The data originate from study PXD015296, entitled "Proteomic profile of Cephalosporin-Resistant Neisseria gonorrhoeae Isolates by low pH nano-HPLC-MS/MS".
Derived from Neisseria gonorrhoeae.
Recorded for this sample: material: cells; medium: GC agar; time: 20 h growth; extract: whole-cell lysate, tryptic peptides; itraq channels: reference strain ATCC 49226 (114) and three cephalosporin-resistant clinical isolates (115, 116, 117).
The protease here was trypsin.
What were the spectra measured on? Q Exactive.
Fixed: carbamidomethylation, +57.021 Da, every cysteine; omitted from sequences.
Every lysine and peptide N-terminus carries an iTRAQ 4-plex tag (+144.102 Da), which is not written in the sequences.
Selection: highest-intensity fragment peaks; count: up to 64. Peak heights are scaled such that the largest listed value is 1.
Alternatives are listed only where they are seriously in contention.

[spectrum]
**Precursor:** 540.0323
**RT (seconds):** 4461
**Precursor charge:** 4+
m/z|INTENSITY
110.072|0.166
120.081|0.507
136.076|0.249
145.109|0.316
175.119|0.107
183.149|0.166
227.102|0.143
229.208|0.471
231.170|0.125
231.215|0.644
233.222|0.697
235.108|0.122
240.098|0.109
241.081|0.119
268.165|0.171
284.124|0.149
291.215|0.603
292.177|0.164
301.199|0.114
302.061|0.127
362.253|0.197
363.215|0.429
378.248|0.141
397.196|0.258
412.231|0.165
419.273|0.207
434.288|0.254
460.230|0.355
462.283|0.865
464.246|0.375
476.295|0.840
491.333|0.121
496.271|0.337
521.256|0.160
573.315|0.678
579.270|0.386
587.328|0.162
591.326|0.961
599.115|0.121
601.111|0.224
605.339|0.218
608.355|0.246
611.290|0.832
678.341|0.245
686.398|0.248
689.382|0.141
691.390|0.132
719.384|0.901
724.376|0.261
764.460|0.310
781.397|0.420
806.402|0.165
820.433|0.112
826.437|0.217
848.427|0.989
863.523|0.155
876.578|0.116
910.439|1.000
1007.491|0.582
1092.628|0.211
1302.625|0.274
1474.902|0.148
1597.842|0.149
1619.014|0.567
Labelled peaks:
291.215	y1
362.253	y2
419.273	y3
476.295	y4
605.339	y5
397.196	b2
611.290	b4
724.376	b5
781.397	b6
910.439	b7
1007.491	b8
587.328	y5-H2O
268.165	internal PLG
284.124	internal GEP
110.072	H immonium
120.081	F immonium
145.109	tag ion
Leading candidate: DHVDLGEPLGLDFEGGAK
Estimated confidence: secure
Close rivals: none
Modified residues: only the fixed ones
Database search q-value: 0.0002
Organism: Neisseria gonorrhoeae
Likely co-fragmented peptide: WELLQQVDTSTR, charge 3, m/z 540.62; its peaks: y1 175.119, b2 460.230, y4 464.246, b3 573.315, y5 579.270, y6 678.341, b4 686.398, y7 806.402